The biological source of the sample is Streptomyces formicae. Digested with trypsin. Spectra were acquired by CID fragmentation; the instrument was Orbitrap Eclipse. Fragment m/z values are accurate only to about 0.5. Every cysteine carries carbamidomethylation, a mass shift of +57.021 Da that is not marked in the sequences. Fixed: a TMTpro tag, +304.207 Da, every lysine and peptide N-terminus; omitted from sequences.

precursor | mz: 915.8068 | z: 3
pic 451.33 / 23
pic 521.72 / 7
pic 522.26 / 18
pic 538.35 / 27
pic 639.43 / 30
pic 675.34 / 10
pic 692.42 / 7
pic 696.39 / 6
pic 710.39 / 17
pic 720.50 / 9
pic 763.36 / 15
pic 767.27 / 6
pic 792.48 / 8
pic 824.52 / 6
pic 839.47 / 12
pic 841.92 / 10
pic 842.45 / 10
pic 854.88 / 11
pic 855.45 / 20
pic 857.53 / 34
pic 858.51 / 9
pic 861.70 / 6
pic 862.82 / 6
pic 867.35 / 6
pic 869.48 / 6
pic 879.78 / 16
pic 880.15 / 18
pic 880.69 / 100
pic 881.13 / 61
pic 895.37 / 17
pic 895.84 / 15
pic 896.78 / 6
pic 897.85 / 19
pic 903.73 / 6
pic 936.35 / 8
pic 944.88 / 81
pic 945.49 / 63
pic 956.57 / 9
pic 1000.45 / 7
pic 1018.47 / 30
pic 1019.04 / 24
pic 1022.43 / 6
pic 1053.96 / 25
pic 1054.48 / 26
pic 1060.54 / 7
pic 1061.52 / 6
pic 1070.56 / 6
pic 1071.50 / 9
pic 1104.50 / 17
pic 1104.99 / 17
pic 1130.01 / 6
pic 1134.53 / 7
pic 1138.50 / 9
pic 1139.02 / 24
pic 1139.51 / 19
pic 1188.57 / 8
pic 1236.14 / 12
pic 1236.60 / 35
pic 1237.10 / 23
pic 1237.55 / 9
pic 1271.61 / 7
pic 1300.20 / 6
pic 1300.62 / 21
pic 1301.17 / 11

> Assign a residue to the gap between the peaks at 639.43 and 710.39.
Between the peaks lies a gap of 70.96, matching alanine (A), for which the residue mass is 71.04.

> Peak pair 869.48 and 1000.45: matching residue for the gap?
For a gap of 130.97, the match is methionine (M), with residue mass 131.04.

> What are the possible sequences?
1. AFTTGSMAAEDFQQVFATSK | 0.99

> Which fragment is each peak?
944.88 (b15²⁺); 857.53 (y5); 639.43 (y3); 1018.47 (b16²⁺); 538.35 (y2); 1053.96 (b17²⁺); 1139.02 (b19-H2O²⁺); 451.33 (y1); 710.39 (y4); 895.37 (b14²⁺); 1104.50 (b18²⁺); 839.47 (y5-H2O); 1071.50 (b8); 956.57 (y6); 858.51 (y5 isotope); 1000.45 (b7); 692.42 (y4-H2O); 1271.61 (b10); 869.48 (b6)

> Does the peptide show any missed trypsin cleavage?
It has none.